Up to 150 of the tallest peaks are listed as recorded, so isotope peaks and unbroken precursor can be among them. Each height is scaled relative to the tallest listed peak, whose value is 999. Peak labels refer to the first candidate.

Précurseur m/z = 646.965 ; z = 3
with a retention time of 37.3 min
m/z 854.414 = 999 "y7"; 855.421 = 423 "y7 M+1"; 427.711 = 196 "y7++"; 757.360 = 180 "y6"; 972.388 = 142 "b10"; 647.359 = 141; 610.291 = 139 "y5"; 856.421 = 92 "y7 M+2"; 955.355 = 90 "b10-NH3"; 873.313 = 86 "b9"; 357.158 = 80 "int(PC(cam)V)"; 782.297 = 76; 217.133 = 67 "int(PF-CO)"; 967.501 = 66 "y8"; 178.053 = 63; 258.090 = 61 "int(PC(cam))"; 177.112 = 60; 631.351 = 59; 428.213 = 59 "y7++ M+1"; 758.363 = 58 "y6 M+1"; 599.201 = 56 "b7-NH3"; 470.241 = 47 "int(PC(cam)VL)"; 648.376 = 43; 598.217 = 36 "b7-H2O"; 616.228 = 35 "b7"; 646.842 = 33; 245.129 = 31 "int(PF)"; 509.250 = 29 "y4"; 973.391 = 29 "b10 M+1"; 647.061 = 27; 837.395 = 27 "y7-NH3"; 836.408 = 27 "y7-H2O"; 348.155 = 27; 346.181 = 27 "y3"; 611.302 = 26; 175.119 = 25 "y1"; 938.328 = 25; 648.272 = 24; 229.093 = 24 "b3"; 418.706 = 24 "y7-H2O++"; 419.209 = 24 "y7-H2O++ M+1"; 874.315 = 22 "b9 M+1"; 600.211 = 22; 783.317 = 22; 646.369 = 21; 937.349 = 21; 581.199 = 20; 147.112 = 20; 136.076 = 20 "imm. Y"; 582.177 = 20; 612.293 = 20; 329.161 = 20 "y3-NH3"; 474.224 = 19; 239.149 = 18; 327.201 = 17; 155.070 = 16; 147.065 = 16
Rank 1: GGNSNGEPC(cam)VLPFTYNGR, probability 99%
PTMs: carbamidomethylation on C9 | Explained intensity: 79% | Cleavages seen: 10 of 17 | Stretches of unproven order: G1-N3, S4-E7, P8-C9, N16-G17

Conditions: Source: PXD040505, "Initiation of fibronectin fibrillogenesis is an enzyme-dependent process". The sample was prepared from Homo sapiens. Digestion enzyme: trypsin. The spectra were recorded with HCD fragmentation.